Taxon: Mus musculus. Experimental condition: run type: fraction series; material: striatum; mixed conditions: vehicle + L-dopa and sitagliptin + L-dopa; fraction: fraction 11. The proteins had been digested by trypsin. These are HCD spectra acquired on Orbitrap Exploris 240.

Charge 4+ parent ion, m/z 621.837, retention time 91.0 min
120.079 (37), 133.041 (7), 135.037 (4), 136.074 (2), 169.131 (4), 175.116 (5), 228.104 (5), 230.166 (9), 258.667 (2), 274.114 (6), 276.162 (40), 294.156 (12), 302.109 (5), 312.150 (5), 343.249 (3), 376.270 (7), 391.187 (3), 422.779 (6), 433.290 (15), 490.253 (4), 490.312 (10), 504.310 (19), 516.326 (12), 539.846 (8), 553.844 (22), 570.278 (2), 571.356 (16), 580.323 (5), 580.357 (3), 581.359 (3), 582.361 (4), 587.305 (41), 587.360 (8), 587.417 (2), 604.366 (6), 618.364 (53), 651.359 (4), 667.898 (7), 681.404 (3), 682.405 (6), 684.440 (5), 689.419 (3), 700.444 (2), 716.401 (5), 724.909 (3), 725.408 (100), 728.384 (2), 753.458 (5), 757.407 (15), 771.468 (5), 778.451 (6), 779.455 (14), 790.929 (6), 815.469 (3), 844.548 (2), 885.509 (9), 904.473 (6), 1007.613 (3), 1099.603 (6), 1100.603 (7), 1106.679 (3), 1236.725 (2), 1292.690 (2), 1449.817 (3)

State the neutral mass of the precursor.
It comes to 2483.319 Da, via (m/z − 1.00728) × 4.

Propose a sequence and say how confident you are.
[TMT6plex]-K[TMT6plex]VGTYVEVDMFGLPVDTR (almost certain)

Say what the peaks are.
- Imm-F, 120.079
- Imm-Y, 136.074
- y1, 175.116
- intact tag, 230.166
- y2, 276.162
- y5²⁺, 294.156
- int PVD, 312.150
- y3, 391.187
- b4²⁺, 422.779
- y4, 490.253
- b5²⁺, 504.310
- b6²⁺, 553.844
- y5-NH3, 570.278
- y5, 587.305
- b1, 587.417
- b7²⁺, 618.364
- b8²⁺, 667.898
- b9-H2O²⁺, 716.401
- b9²⁺, 725.408
- y7, 757.407
- b10²⁺, 790.929
- b4, 844.548
- y8, 904.473
- b5, 1007.613
- b6, 1106.679
- b9, 1449.817

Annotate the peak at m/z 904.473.
You are looking at y8 at m/z 904.473, which corresponds to the last 8 residues (FGLPVDTR), charge 1+.

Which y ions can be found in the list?
y1, y2, y3, y4, y5, y7 and y8.

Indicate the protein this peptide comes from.
1-phosphatidylinositol 4,5-bisphosphate phosphodiesterase beta-1 (Plcb1, Q9Z1B3), residues 692 to 709 (other genes whose proteins hold it: 1).